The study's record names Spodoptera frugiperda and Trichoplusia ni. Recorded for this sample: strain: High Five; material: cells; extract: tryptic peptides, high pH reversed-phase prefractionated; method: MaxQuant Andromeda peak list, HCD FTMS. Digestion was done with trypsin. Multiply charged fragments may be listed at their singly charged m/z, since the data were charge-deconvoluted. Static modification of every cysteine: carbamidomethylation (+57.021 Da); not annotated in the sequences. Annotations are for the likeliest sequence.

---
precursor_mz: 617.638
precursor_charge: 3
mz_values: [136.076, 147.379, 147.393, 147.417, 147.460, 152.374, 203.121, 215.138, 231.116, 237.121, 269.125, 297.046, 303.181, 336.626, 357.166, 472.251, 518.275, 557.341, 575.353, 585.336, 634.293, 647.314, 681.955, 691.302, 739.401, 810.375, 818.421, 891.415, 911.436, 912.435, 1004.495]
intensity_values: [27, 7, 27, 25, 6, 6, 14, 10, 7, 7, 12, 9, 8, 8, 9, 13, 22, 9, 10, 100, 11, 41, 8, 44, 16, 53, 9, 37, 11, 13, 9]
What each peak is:
ion	m/z
immonium Y	136.076
internal PGN	269.125
y(3)	303.181
b(4)	472.251
y(5)	518.275
a(5)	557.341
b(5)	585.336
y(6)	647.314
b(7)	739.401
y(7)	810.375
y(8)	911.436
y(8) 13C	912.435
Candidates, best first:
1) RDLSLPGNSTYENTGAR (99%)
Modifications: none
Calculated monoisotopic mass: 1849.8919 Da
Cleavages seen: 8 of 16
Order not fixed by the main ion series: R1-S4, P6-G7, N8-S9, N13-T14, G15-R17